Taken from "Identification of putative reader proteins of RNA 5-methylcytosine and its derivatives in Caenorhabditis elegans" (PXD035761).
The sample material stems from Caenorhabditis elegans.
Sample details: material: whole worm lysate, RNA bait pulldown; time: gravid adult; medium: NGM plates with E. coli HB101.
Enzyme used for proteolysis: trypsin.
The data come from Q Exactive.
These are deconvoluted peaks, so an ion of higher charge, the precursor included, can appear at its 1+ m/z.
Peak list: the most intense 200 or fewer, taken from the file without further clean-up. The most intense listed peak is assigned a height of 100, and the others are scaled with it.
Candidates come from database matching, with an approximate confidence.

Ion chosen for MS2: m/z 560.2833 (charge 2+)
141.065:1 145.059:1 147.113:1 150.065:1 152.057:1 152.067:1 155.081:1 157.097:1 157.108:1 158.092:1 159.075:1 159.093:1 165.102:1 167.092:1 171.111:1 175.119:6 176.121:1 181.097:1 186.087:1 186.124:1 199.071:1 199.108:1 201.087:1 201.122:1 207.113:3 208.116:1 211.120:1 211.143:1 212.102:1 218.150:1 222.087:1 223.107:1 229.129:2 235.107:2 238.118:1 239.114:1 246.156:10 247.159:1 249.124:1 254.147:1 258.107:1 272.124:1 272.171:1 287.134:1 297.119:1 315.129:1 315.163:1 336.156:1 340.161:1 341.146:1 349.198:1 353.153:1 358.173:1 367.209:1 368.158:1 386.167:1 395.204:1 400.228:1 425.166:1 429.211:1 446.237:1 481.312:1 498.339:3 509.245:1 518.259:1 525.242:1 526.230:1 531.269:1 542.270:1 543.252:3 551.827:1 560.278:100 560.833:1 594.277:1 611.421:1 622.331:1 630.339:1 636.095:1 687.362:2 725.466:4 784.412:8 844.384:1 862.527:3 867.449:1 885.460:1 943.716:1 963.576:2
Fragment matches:
175.119 → y1
272.171 → y2
400.228 → y3
531.269 → y4
630.339 → y5
687.362 → y6
784.412 → y7
885.460 → y8
235.107 → b2
336.156 → b3
157.108 → y1-H2O
158.092 → y1-NH3
867.449 → y8-H2O
207.113 → a2
254.147 → int PGV
176.121 → y1 iso1
208.116 → a2 iso1
Match: SFTPGVMQPR
Match confidence: firm, 99%
Modifications: none
Elemental formula: C49H78N14O14S
Monoisotopic mass: 1118.5543 Da
Error: -2.0 ppm
Bonds covered: 8 of 9
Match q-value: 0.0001
From protein: Calcium uptake protein 1 homolog, mitochondrial (micu-1, Q95PZ2)
Protein positions: 212-221
Organism: Caenorhabditis elegans
Neutral mass: 1118.552 Da
Order not shown by the fragments: S1-F2